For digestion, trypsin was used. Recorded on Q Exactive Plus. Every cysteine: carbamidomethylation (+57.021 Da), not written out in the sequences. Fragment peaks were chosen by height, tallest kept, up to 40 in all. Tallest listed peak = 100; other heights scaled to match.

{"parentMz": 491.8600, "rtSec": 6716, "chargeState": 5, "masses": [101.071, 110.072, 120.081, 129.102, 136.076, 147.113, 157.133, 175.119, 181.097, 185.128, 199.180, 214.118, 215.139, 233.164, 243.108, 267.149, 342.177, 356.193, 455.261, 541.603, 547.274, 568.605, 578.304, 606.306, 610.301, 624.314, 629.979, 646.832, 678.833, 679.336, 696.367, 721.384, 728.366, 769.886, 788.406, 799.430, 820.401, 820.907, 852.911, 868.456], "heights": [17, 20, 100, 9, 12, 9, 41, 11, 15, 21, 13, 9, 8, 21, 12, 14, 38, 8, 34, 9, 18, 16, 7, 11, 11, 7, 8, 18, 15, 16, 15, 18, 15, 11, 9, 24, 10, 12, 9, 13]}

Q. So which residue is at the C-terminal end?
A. Arginine, i.e. R.

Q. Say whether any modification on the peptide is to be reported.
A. Yes (oxidation on M9 and oxidation on M15).

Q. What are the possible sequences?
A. VNQLLALTM(ox)VHTLFM(ox)REHNR (99%)

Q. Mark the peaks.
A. imm. F = 120.081 | internal LA-CO = 157.133 | b3 = 342.177 | b4 = 455.261 | b14^2 = 799.430 | internal LA = 185.128 | imm. H = 110.072 | y10-CH4SO^2 = 646.832 | imm. Q = 101.071 | y10^2 M+1 = 679.336 | y13^3 = 568.605 | y10^2 = 678.833 | y11-CH4SO^2 = 696.367 | y11^2 = 728.366 | internal NQ = 243.108 | y1 = 175.119 | y14^3 = 606.306 | y9^2 = 610.301 | b2 = 214.118 | internal NQL = 356.193 | internal LT = 215.139 | y15^3 = 629.979 | y9-CH4SO^2 = 578.304